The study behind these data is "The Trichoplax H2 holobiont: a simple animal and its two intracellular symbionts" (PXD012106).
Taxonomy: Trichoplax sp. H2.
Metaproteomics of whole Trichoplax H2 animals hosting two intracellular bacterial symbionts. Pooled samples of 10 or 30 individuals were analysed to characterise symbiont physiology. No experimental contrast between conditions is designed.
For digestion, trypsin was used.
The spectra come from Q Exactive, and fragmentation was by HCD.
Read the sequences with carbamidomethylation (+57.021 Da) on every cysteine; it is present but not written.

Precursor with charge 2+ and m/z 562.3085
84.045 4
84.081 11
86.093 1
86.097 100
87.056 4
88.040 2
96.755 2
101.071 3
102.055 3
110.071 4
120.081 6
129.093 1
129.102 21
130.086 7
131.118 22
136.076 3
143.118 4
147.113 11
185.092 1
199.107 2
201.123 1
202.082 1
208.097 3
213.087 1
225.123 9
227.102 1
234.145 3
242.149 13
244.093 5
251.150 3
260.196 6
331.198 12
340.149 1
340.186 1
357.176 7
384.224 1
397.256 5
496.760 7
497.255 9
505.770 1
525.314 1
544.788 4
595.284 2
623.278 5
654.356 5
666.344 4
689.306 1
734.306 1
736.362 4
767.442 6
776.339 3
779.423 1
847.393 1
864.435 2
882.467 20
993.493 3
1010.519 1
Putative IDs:
1. IQDLEQHIK	firm, 99%
Modified residues: none; Molecular formula: C49H82N14O16; Calculated monoisotopic mass: 1122.6033 Da; Error: -0.8 ppm; Matched intensity: 74%; Bond coverage: 8 of 8; From protein: Uncharacterized protein (TRIADDRAFT_63428, B3SAR2); Residues: 27-35; Precursor neutral mass: 1122.602 Da; Residues the ladder does not order: none
Matched peaks:
- 86.10: L/I immonium
- 129.10: y1-H2O
- 882.47: y7
- 242.15: b2
- 147.11: y1
- 84.08: K-NH3 immonium
- 497.26: y8-NH3 2+
- 225.12: b2-NH3
- 357.18: b3
- 130.09: y1-NH3
- 496.76: y8-H2O 2+
- 767.44: y6
- 260.20: y2
- 654.36: y5
- 397.26: y3
- 244.09: internal QD
- 110.07: H immonium
- 84.05: E-H2O immonium
- 993.49: y8-NH3
- 101.07: Q immonium
- 102.06: E immonium
- 251.15: internal HI
- 88.04: D immonium
- 1010.52: y8
- 384.22: y6 2+
- 505.77: y8 2+
- 525.31: y4
- 340.15: b3-NH3
- 847.39: b7-NH3